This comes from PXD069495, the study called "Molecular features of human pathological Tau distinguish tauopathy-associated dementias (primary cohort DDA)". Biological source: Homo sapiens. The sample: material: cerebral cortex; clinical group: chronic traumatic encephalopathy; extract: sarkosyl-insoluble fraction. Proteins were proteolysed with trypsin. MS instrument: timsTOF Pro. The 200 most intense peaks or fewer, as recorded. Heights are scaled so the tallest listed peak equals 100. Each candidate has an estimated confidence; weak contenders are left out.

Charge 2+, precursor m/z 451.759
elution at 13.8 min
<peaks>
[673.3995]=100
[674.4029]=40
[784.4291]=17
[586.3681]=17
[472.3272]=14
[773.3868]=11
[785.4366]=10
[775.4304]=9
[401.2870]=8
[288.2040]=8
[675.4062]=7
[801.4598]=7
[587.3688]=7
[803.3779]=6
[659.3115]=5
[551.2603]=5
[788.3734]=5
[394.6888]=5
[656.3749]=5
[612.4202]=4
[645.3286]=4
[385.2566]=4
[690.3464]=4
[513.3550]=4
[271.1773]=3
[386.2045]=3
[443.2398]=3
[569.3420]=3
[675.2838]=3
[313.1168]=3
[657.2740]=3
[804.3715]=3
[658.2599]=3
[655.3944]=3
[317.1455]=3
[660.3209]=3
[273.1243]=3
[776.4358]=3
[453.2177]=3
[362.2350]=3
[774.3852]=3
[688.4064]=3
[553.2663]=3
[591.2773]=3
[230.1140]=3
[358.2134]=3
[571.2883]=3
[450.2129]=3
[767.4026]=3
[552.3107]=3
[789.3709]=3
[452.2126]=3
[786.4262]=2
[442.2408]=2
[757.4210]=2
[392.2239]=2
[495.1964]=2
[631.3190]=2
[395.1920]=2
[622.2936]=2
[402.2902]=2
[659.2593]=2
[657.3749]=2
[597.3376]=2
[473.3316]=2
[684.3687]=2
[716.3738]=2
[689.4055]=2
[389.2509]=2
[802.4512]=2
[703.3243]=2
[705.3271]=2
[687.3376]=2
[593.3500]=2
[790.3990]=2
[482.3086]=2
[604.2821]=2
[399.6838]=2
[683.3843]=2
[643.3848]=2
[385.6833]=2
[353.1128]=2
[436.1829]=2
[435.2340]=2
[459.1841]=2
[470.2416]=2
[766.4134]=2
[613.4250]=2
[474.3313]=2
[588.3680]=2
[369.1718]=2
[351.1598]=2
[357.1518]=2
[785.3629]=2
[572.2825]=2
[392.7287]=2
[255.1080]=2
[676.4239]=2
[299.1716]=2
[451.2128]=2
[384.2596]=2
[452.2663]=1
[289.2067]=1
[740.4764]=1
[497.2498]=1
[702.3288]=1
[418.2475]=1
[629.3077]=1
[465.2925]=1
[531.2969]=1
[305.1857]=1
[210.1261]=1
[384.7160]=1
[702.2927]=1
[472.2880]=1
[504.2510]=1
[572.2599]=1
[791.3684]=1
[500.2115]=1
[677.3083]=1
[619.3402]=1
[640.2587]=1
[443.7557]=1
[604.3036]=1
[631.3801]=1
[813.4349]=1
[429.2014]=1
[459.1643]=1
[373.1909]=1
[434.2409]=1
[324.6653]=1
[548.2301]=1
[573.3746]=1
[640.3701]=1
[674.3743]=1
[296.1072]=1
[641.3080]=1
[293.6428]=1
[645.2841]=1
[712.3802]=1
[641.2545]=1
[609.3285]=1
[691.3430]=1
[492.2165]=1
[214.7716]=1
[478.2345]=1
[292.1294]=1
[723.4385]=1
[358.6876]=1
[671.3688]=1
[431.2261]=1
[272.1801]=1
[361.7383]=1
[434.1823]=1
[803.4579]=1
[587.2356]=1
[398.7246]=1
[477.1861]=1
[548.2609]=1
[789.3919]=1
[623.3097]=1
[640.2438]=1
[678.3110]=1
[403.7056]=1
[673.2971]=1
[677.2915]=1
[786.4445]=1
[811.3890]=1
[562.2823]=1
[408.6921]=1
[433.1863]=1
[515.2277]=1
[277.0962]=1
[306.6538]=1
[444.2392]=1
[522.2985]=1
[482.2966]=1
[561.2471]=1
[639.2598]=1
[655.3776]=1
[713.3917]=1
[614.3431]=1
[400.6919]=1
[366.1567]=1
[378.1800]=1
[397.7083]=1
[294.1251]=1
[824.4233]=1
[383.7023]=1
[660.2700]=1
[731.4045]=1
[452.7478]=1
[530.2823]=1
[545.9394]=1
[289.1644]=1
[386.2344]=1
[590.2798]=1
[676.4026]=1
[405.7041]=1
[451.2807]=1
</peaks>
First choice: TQSNAILR
Confidence: secure
Chemical formula: C37H67N13O13; Monoisotopic mass: 901.4981 Da; Intensity explained: 47%; Precursor neutral mass: 901.503 Da; Specificity: one end was not made by the enzyme; Stretches of unproven order: L7-R8
Fragment annotation: b_2 = 230.1140, y_2-NH3 = 271.1773, y_2-NH3 isotope = 272.1801, y_2 = 288.2040, y_2 isotope = 289.2067, internal NAI = 299.1716, b_3 = 317.1455, y_3-NH3 = 384.2596, internal SNAI = 386.2045, y_7-H2O++ = 392.2239, y_7-H2O++ isotope = 392.7287, y_3 = 401.2870, y_3 isotope = 402.2902, prec-NH3++ = 443.2398, y_4 = 472.3272, y_4 isotope = 473.3316, y_5-NH3 = 569.3420, y_5 = 586.3681, y_5 isotope = 587.3688, y_5 2nd isotope = 588.3680, y_6-H2O = 655.3944, y_6-NH3 = 656.3749, y_6-NH3 isotope = 657.3749, y_6 = 673.3995, y_6 isotope = 674.4029, y_6 2nd isotope = 675.4062, y_7-NH3 = 784.4291, y_7-NH3 isotope = 785.4366, y_7-NH3 2nd isotope = 786.4445, y_7 = 801.4598